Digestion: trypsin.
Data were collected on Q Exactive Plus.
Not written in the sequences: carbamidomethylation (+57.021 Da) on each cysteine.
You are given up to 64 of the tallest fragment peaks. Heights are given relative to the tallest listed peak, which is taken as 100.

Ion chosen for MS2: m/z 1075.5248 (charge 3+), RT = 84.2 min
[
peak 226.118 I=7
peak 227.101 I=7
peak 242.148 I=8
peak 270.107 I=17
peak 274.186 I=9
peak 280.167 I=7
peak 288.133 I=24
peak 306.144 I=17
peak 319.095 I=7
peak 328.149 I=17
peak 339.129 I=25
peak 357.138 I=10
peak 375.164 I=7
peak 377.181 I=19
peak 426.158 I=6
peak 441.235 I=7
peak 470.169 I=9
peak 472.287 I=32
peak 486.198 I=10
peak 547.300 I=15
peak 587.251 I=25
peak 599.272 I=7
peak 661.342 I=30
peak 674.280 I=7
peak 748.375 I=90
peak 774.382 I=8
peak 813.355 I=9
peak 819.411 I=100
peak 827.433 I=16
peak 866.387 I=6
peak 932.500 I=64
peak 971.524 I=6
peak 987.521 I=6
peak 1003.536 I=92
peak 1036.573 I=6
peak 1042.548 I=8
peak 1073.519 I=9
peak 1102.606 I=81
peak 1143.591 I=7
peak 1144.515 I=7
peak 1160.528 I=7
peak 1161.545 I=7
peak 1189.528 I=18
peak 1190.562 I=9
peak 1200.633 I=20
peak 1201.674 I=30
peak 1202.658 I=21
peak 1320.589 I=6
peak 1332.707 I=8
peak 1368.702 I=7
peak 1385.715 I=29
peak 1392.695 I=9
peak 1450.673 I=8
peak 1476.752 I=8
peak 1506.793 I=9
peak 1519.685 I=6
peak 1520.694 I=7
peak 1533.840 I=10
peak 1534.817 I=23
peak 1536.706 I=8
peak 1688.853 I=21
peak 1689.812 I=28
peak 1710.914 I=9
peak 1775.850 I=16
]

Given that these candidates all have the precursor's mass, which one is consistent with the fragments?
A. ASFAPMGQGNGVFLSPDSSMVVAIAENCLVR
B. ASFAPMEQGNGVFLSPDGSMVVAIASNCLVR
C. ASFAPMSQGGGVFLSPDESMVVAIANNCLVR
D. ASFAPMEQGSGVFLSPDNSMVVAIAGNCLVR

Choose B, ASFAPMEQGNGVFLSPDGSMVVAIASNCLVR.

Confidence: secure, 99%
Interpreted peaks:
- y2+ +VR, 274.186
- y4+ +CL, 547.300
- y5+ +N, 661.342
- y6+ +S, 748.375
- y7+ +A, 819.411
- y8+ +I, 932.500
- y9+ +A, 1003.536
- y10+ +V, 1102.606
- y11+ +V, 1201.674
- y12+ +M, 1332.707
- y14+ +GS, 1476.752
- y16+ +PD, 1688.853
- b3+ +ASF, 306.144
- b4+ +A, 377.181
- b12+, 1189.528
- b15+ +FLS, 1536.706
- b3-H2O+, 288.133
- b15-NH3+, 1519.685
- PDG internal, 270.107
- SPDG internal, 357.138
- PMEQ internal, 486.198
- PDGSMV internal, 587.251
- b15-NH3+ isotope, 1520.694